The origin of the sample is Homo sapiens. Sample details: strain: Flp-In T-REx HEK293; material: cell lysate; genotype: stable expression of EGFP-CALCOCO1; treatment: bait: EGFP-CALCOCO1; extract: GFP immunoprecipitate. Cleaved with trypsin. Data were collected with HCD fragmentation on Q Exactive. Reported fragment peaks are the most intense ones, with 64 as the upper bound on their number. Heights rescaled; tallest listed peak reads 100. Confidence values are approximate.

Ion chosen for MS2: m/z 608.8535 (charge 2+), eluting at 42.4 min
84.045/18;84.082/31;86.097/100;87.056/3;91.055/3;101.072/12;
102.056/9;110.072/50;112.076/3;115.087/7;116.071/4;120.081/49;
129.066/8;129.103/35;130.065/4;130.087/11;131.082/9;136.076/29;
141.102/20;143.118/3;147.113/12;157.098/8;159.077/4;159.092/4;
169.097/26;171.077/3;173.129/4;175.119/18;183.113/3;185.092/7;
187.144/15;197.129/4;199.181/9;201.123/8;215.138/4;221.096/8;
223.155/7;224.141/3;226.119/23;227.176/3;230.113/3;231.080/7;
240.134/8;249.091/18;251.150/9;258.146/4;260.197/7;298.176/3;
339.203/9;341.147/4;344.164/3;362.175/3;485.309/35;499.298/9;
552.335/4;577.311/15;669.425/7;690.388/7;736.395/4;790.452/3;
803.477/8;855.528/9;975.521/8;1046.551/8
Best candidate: M(+15.99)TISVALPQLK
Estimated probability: 99%
Modified residues: oxidation on M1 | Molecular formula: C54H97N13O16S | Error: +2.3 ppm | Backbone bonds with an ion: 6 of 10 | Protein: A-kinase anchor protein 17A (AKAP17A, Q02040) | Residues: 30-40 | Organism: Homo sapiens | Order not fixed by the main ion series: M1-T2, S4-V5, A6-L7, P8-Q9
Peak assignments:
* 147.113 = y1
* 260.197 = y2
* 485.309 = y4
* 669.425 = y6
* 855.528 = y8
* 249.091 = b2
* 362.175 = b3
* 129.103 = y1-18
* 130.087 = y1-17
* 185.092 = b2-64
* 231.080 = b2-18
* 298.176 = b3-64
* 344.164 = b3-18
* 221.096 = a2
* 240.134 = internal SVA-18
* 258.146 = internal SVA
* 339.203 = internal LPQ
* 84.045 = imm(Q-17)
* 84.082 = imm(K-17)
* 86.097 = imm(L/I)
* 101.072 = imm(Q)